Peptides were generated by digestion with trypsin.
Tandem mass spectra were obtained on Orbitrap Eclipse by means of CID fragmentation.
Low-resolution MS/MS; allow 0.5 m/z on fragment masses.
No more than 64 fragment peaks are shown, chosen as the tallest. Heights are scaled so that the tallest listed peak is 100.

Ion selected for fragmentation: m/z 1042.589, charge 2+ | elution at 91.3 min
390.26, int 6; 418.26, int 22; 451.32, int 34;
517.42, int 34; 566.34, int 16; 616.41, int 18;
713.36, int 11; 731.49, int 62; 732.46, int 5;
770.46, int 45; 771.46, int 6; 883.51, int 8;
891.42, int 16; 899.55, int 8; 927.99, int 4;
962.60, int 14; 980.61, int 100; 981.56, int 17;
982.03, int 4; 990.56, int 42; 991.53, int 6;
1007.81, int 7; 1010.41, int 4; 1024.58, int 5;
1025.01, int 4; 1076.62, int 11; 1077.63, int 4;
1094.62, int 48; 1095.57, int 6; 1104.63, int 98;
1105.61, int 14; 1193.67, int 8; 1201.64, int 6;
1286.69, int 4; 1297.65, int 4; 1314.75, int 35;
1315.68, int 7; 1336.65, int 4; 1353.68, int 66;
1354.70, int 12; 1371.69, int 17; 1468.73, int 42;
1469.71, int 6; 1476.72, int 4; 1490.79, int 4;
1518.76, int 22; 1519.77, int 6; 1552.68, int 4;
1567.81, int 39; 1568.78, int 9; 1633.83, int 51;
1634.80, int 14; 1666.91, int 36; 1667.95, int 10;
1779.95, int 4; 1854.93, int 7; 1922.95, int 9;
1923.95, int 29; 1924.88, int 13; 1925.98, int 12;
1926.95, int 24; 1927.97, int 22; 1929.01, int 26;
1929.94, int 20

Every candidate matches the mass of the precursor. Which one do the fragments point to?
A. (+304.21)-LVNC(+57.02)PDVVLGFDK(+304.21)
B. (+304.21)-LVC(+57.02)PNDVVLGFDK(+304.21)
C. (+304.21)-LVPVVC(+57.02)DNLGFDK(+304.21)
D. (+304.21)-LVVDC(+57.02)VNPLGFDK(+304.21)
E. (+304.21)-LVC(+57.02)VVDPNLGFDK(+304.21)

Answer: D, (+304.21)-LVVDC(+57.02)VNPLGFDK(+304.21). Matched b and y ions per candidate: 14 for A, 14 for B, 14 for C, 24 for D and 16 for E.

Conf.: confident
Peaks accounted for: 390.26 [a1], 418.26 [b1], 451.32 [y1], 517.42 [b2], 566.34 [y2], 616.41 [b3], 713.36 [y3], 731.49 [b4], 732.46 [b4 M+1], 770.46 [y4], 771.46 [y4 M+1], 883.51 [y5], 891.42 [b5], 962.60 [y6-H2O or a6], 980.61 [y6], 981.56 [y6 M+1], 990.56 [b6], 991.53 [b6 M+1], 1076.62 [y7-H2O or a7], 1094.62 [y7], 1095.57 [y7 M+1], 1104.63 [b7], 1105.61 [b7 M+1], 1193.67 [y8], 1201.64 [b8], 1286.69 [a9], 1297.65 [b9-NH3], 1314.75 [b9], 1315.68 [b9 M+1], 1336.65 [y9-NH3], 1353.68 [y9], 1371.69 [b10], 1468.73 [y10], 1469.71 [y10 M+1], 1490.79 [a11], 1518.76 [b11], 1519.77 [b11 M+1], 1567.81 [y11], 1568.78 [y11 M+1], 1633.83 [b12], 1634.80 [b12 M+1], 1666.91 [y12], 1667.95 [y12 M+1]